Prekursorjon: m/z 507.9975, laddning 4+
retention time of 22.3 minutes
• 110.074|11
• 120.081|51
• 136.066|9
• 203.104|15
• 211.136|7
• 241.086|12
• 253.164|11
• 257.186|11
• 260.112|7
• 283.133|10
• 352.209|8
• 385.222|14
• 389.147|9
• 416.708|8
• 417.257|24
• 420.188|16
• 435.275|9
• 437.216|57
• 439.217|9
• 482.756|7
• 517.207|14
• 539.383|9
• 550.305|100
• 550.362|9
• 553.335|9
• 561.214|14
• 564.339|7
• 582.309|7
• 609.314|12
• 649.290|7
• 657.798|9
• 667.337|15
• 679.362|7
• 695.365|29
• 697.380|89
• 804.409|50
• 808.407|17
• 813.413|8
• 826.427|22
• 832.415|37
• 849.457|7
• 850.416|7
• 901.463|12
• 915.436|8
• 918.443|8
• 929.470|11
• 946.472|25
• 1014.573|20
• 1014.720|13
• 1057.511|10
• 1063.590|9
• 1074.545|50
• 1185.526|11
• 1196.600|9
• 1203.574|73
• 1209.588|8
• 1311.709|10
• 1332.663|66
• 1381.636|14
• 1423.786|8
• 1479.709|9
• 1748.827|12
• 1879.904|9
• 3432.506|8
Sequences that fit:
#1 LDRYFHNQEEFLRFD (confidence 99%)
Mods: none
Precursor mass error: +5.9 ppm
Explained intensity: 62%
Cleavages seen: 10 of 14
Protein match: HLA class II histocompatibility antigen, DR beta 3 chain (HLA-DRB3, P79483)
Measured neutral mass: 2027.961 Da
Residues whose order the peaks leave open: L1-R3, Y4-F5, F14-D15
Identified fragments:
110.074  H immonium
120.081  F immonium
385.222  b3
416.708  b6++
420.188  y3-NH3
437.216  y3
550.305  y4
564.339  internal FLRF
657.798  b10-H2O++
679.362  y5-H2O
695.365  b5
697.380  y5
808.407  y6-H2O
826.427  y6
832.415  b6
929.470  b7-NH3
946.472  b7
1057.511  b8-NH3
1074.545  b8
1185.526  b9-H2O
1203.574  b9
1332.663  b10
1479.709  b11
1748.827  b13

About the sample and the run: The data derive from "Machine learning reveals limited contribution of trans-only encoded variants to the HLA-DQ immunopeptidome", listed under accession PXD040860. Species sampled: Homo sapiens. Conditions of this sample: run type: fraction series; strain: IHW09023; material: HLA-homozygous B lymphoblastoid cells; medium: RPMI with 15% fetal bovine serum and sodium pyruvate; extract: HLA-DQ-bound peptides (SPVL3 antibody affinity eluate); fraction: RP-HPLC fraction 23. The peptides were not produced by a protease digestion step. Instrument of acquisition: TripleTOF 5600.